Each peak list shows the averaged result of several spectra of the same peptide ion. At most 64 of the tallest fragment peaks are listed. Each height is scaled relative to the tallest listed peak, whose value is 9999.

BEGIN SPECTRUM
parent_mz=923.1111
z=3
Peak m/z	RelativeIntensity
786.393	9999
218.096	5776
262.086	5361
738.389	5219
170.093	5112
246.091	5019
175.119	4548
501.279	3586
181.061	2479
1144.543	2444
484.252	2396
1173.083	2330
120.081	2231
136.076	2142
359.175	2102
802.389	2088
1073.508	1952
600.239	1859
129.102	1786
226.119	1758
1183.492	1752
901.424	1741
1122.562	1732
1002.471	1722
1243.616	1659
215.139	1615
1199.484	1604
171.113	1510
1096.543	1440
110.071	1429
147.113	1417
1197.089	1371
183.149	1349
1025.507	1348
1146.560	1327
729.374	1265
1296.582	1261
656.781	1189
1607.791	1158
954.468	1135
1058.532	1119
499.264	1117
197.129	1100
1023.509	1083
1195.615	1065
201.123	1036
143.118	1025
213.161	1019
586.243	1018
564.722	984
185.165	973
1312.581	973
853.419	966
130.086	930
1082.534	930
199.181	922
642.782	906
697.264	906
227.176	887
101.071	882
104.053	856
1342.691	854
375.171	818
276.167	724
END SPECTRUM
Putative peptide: NM[Oxidation]ITGAAQMDGAILVVAATDGPMPQTR plus a sodium ion in place of a proton (+21.982 Da), site not determined
Probability correct: 0.80
Lower-ranked matches: NMITGAAQM[Oxidation]DGAILVVAATDGPMPQTR with a sodium ion in place of a proton (+21.982 Da) (unlocalised) - 0.15
Peak identities for the first candidate:
- 786.393: y7
- 262.086: b2
- 175.119: y1
- 501.279: y4
- 1144.543: y11
- 484.252: y4-17
- 1073.508: y10
- 901.424: y8
- 1002.471: y9
- 1243.616: y12
- 1199.484: b12
- 1197.089: y24^2+
- 1146.560: y23^2+
- 729.374: y6
- 1312.581: b13
- 1082.534: y21^2+
- 101.071: imm Q
- 104.053: imm M
- 1342.691: y13
- 375.171: b3
- 276.167: y2

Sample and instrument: The sample originates from Escherichia coli. Tandem mass spectra were obtained by HCD.